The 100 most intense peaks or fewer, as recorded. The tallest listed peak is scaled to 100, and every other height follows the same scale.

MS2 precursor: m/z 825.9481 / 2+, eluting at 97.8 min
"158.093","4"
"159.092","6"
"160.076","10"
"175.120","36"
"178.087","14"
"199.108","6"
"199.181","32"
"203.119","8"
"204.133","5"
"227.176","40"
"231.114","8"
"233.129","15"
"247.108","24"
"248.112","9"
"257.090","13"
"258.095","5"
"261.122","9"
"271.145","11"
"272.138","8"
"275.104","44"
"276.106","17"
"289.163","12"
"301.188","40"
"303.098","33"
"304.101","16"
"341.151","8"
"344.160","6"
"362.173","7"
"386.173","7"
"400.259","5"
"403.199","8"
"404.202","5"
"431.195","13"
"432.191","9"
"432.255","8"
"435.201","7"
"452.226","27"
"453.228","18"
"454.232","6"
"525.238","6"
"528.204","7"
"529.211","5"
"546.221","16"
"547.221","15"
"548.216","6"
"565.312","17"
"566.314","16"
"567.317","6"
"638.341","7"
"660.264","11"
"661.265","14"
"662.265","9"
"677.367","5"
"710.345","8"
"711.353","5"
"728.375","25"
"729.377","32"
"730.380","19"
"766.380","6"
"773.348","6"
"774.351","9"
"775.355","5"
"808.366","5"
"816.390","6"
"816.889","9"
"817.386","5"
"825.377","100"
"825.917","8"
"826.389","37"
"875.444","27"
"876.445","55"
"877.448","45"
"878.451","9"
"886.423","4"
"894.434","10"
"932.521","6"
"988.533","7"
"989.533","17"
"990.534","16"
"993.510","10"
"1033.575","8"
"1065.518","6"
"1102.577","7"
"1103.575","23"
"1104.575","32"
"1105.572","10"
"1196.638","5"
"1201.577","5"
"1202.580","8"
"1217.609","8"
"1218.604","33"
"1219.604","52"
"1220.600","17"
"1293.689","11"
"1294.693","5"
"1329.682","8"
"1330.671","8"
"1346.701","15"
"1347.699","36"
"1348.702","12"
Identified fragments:
mz,ion
204.133,y2 +GK
301.188,y3 +P
400.259,y4 +V
932.521,y8
1033.575,y9 +T
1196.638,y10 +Y
1293.689,y11 +P
227.176,b2 +IL
638.341,y11-H2O++
199.181,a2
1294.693,y11 M+1
Rank 1: ILMPYTYIQQVPGK
Confidence: fairly high, 90%
Lower-ranked matches: none found
Error: -2.1 ppm | From protein: Geranylgeranyl pyrophosphate synthase (A0A8R2ALI5) | Position in protein: 17-30 | Organism: Bombyx mori | Stretches of unproven order: Y7-Q10, G13-K14

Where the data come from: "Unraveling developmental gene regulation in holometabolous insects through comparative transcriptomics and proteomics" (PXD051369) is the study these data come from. Source organism: Bombyx mori. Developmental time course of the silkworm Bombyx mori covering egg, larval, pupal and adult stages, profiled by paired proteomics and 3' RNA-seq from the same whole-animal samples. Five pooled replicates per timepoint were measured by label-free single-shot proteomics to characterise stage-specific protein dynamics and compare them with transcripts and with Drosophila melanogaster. Recorded for this sample: material: whole animal; time: pupa, day 3 post-pupation; stage: pupa. The proteins underwent trypsin digestion. The mass spectrometer used was Orbitrap Exploris 480, with HCD as the fragmentation method.